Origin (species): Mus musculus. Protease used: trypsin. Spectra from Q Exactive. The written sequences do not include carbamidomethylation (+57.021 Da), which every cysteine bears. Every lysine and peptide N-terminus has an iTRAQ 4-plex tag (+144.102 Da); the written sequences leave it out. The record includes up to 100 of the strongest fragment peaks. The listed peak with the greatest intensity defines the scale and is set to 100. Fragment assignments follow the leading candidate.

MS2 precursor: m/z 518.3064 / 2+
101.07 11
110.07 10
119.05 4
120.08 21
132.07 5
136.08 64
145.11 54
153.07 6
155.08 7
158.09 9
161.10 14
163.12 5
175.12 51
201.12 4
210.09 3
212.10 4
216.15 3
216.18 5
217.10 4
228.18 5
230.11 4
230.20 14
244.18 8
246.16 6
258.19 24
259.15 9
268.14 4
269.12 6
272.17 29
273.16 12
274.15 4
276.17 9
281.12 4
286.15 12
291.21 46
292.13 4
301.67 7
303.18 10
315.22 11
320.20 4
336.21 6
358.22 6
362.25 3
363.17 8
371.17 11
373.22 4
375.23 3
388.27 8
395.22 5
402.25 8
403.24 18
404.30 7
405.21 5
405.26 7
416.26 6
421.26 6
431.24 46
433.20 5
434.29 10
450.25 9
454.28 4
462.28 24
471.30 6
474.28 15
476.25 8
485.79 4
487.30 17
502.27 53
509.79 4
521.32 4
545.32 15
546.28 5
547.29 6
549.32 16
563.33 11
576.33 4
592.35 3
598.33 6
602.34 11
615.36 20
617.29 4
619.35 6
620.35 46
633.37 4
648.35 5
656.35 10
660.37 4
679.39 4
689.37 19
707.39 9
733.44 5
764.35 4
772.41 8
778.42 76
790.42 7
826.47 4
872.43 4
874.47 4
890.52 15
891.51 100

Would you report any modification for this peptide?
No, nothing to report.

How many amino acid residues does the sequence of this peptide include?
7 residues long.

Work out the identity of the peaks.
175.12 (y1) | 303.18 (y2) | 416.26 (y3) | 487.30 (y4) | 615.36 (y5) | 778.42 (y6) | 258.19 (b1) | 421.26 (b2) | 549.32 (b3) | 620.35 (b4) | 733.44 (b5) | 158.09 (y1-NH3) | 286.15 (y2-NH3) | 598.33 (y5-NH3) | 403.24 (b2-H2O) | 602.34 (b4-H2O) | 230.20 (a1) | 521.32 (a3) | 592.35 (a4) | 509.79 (p-NH3(2+)) | 363.17 (int(YQA)) | 476.25 (int(YQAI)) | 101.07 (immonium Q) | 136.08 (immonium Y) | 145.11 (whole tag)

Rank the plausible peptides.
* LYQAIQR, almost certain

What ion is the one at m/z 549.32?
m/z 549.32 is b3: the first 3 residues (LYQ), charge 1+.

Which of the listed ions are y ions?
y1, y2, y3, y4, y5 and y6.

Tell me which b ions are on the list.
b1, b2, b3, b4 and b5.